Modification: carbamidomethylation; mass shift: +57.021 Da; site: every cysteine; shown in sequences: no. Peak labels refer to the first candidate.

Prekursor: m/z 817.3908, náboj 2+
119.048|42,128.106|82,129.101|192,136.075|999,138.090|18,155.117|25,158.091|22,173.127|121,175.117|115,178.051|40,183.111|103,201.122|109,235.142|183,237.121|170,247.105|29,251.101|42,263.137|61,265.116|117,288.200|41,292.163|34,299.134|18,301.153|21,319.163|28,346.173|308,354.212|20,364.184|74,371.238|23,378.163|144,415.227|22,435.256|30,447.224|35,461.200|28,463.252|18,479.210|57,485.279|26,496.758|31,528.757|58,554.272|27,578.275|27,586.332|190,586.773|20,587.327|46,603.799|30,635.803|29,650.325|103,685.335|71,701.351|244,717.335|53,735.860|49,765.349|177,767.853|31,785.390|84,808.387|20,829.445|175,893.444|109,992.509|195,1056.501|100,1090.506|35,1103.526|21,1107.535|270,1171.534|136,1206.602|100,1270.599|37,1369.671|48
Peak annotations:
175.12  y1 +R
288.20  y2 +L
650.33  y5 +TNM(ox)
765.35  y6 +D
893.44  y7 +K
447.22  y7(2+)
1056.50  y8 +Y
528.76  y8(2+)
1171.53  y9 +D
1270.60  y10 +V
635.80  y10(2+)
717.34  y11(2+) +Y
767.85  y12(2+) +T
201.12  b2 +VT
364.18  b3 +Y
463.25  b4 +V
578.28  b5 +D
158.09  y1-NH3
371.24  y3-CH4SO
485.28  y4-CH4SO
701.35  y6-CH4SO
829.45  y7-CH4SO
415.23  y7-CH4SO(2+)
992.51  y8-CH4SO
496.76  y8-CH4SO(2+)
1107.54  y9-CH4SO
1206.60  y10-CH4SO
1369.67  y11-CH4SO
685.34  y11-CH4SO(2+)
735.86  y12-CH4SO(2+)
183.11  b2-H2O
346.17  b3-H2O
173.13  a2
435.26  a4
785.39  precursor-CH4SO(2+)
808.39  precursor-H2O(2+)
235.14  int. YV-CO
237.12  int. TY-CO
247.11  int. TY-H2O
263.14  int. YV
265.12  int. TY
292.16  int. YK
378.16  int. YVD
479.21  int. TYVD
136.08  imm. Y
ID: VTYVDYKDTNM(ox)LR (high, 99%)
Precursor mass error: -9.0 ppm; Share of listed intensity explained: 84%; Source protein: Small ribosomal subunit protein bS18A (rpsR1, P66470); Species: Streptomyces coelicolor; Residues the ladder does not order: T9-M11

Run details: Sample source (organism): Streptomyces coelicolor A3(2). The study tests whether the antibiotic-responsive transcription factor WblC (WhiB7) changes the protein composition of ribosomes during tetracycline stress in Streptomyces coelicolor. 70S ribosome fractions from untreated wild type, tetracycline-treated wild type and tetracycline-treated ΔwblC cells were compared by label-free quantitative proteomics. Recorded for this sample: strain: A3(2); material: 70S ribosome fraction; genotype: wblC deletion mutant; treatment: tetracycline; dose: 0.25 µg/ml; time: 2 h. Enzymatic digestion was performed using trypsin. Which instrument and fragmentation? Q Exactive and HCD.